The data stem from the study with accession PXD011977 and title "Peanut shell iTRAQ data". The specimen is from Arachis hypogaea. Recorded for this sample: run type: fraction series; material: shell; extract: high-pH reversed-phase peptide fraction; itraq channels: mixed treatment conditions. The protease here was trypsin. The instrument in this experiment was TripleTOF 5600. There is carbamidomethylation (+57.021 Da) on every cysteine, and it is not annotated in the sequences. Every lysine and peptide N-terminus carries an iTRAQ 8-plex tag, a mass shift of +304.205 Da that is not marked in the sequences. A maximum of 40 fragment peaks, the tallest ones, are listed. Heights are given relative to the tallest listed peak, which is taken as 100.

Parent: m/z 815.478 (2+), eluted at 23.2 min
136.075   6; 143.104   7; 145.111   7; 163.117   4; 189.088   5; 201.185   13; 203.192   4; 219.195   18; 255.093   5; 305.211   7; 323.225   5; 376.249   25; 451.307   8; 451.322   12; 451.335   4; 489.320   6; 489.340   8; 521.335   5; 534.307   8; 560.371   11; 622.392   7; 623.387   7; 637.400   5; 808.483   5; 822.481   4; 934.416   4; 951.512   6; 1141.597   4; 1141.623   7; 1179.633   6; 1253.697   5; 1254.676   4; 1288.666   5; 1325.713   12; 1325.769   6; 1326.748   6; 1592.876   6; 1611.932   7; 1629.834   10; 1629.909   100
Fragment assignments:
mz,ion
451.322,y1 +K
808.483,y4 +EID
1141.597,y7 +AFD
1254.676,y8 +I
376.249,b1 +A
489.340,b2 +I
560.371,b3 +A
822.481,b5 +FD
951.512,b6 +E
1179.633,b8 +ID
Best hit: AIAFDEIDK
Confidence: confident
Matched intensity: 22%
Precursor neutral mass: 1628.941 Da